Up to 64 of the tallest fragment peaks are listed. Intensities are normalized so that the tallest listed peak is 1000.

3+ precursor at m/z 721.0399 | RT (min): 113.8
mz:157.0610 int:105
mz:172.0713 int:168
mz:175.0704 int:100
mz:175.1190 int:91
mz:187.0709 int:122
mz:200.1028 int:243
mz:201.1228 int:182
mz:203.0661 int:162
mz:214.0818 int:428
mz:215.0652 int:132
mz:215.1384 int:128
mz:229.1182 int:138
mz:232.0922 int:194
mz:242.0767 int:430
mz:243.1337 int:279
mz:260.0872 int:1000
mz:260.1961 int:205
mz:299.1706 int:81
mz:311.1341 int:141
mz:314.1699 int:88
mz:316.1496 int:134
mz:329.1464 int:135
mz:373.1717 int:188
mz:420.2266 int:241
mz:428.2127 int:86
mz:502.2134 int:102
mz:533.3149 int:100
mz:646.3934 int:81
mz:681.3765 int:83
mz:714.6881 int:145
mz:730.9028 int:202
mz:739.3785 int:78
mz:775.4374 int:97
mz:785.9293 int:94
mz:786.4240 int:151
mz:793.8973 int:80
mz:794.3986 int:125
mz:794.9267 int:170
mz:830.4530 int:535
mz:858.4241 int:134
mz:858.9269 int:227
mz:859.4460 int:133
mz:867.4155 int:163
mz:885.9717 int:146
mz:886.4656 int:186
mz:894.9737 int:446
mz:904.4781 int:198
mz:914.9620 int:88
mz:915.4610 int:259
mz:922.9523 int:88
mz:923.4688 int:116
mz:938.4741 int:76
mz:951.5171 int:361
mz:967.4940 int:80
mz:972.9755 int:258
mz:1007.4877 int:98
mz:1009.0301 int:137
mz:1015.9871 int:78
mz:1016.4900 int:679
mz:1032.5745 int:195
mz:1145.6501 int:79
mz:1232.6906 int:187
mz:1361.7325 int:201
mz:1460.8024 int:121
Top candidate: (cam)-SDLEAQVESLKEELLC(cam)LK
Estimated probability: 45%
Lower-ranked matches: (cam)-SDLEAQVESLKEELIC(cam)LK (prob. 45%)
Peak identities under the best match: b2 (260.0872), y14^2+ (830.4530), y15^2+ (894.9737), b2-H2O (242.0767), y16^2+ (951.5171), internal LE (243.1337), internal AQ (200.1028), y3 (420.2266), y2 (260.1961), y12^2+ (730.9028), y11 (1361.7325), y7 (904.4781), y8 (1032.5745), a2 (232.0922), b3 (373.1717), y10 (1232.6906), y7-H2O (886.4656), internal SL (201.1228), y13^2+ (794.9267), y13-NH3^2+ (786.4240), y15-H2O^2+ (885.9717), internal EAQ-H2O (311.1341), internal DL (229.1182), y17^2+ (1009.0301), internal EAQ (329.1464), internal VES (316.1496), internal LE-CO (215.1384), y12 (1460.8024), b4 (502.2134), y4 (533.3149), y6 (775.4374), y13-H2O^2+ (785.9293), internal LEA (314.1699), internal EAQV (428.2127), y11^2+ (681.3765), internal AQV (299.1706), y5 (646.3934), y9 (1145.6501)

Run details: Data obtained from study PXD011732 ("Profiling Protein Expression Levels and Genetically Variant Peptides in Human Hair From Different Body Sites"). organism=Homo sapiens. Peptides were generated by digestion with trypsin. Acquired on Q Exactive with HCD.